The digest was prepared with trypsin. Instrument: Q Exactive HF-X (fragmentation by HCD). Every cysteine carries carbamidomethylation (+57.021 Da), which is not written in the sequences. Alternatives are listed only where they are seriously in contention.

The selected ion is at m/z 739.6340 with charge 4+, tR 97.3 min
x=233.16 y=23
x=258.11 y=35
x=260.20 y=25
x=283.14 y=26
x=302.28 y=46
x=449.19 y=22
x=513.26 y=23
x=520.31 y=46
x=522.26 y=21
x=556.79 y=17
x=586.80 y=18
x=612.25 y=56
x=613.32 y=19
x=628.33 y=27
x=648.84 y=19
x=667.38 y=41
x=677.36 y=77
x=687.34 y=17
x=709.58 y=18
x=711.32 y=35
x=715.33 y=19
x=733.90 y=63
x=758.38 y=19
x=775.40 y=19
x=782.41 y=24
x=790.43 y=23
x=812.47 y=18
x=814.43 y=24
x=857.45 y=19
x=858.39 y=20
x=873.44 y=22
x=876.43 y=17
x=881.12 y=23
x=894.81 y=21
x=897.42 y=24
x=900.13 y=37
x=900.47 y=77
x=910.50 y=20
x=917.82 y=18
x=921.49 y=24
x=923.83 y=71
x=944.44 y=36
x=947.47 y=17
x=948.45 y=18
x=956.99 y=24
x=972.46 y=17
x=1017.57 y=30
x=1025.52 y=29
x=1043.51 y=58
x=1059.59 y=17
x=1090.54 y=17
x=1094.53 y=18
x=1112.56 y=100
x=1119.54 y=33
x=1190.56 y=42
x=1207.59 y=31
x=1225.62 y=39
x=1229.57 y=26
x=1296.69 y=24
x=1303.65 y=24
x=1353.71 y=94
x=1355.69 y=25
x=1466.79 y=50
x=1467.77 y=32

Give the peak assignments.
| m/z | ion |
|---|---|
| 260.20 | y2 +LK |
| 520.31 | y4 +PY |
| 667.38 | y5 +F |
| 782.41 | y6 +D |
| 910.50 | y7 +K |
| 1025.52 | y8 +D |
| 1112.56 | y9 +S |
| 556.79 | y9 2+ |
| 1225.62 | y10 +I |
| 613.32 | y10 2+ |
| 1296.69 | y11 +A |
| 648.84 | y11 2+ |
| 1353.71 | y12 +G |
| 677.36 | y12 2+ |
| 1466.79 | y13 +L |
| 733.90 | y13 2+ |
| 790.43 | y14 2+ +I |
| 921.49 | y16 2+ +DF |
| 956.99 | y17 2+ +A |
| 814.43 | y22 3+ |
| 881.12 | y24 3+ +SI |
| 900.13 | y25 3+ +G |
| 923.83 | y26 3+ +A |
| 258.11 | b3 +GEA |
| 758.38 | b8 |
| 944.44 | b10 +AD |
| 1043.51 | b11 +V |
| 522.26 | b11 2+ |
| 1229.57 | b13 +AD |
| 1094.53 | y9-H2O |
| 513.26 | b11-H2O 2+ |

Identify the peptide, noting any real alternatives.
  GEAGSISRADVADFILGAISDKDFPYLK: confident

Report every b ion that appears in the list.
b3, b8, b10, b11 and b13.